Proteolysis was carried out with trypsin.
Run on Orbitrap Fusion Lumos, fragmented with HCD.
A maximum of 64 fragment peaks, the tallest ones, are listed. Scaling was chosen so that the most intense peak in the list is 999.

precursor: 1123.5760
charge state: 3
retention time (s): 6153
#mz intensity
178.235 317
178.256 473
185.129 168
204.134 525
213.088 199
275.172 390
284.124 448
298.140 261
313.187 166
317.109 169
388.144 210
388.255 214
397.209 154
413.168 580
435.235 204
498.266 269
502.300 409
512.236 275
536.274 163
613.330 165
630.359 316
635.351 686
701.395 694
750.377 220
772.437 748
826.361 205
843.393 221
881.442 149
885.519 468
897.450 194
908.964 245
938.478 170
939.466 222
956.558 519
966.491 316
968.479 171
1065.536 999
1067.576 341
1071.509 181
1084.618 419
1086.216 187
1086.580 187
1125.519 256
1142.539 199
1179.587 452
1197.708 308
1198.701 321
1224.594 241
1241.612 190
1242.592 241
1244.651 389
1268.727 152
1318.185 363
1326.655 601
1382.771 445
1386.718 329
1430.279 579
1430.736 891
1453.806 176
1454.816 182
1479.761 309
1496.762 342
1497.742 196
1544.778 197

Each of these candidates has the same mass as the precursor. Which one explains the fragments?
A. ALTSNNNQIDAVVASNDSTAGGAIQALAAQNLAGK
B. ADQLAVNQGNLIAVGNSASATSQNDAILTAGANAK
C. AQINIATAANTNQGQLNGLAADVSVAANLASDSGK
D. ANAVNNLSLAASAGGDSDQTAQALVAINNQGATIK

ALTSNNNQIDAVVASNDSTAGGAIQALAAQNLAGK, choice A.

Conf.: 99%
What each peak is: b2 = 185.129, y2 = 204.134, y3 = 275.172, int(AIQ) = 313.187, int(SND) = 317.109, int(ASND) = 388.144, y4 = 388.255, y5 = 502.300, y6-17 = 613.330, y6 = 630.359, y7 = 701.395, y8 = 772.437, b8-17 = 826.361, b8 = 843.393, y9 = 885.519, b9-18 = 938.478, b9-17 = 939.466, y10 = 956.558, y11-17 = 1067.576, b10 = 1071.509, y11 = 1084.618, b11-17 = 1125.519, b11 = 1142.539, y12 = 1197.708, b12-17 = 1224.594, b12 = 1241.612, y13 = 1268.727, y15 = 1382.771, y16 = 1453.806, y16+i = 1454.816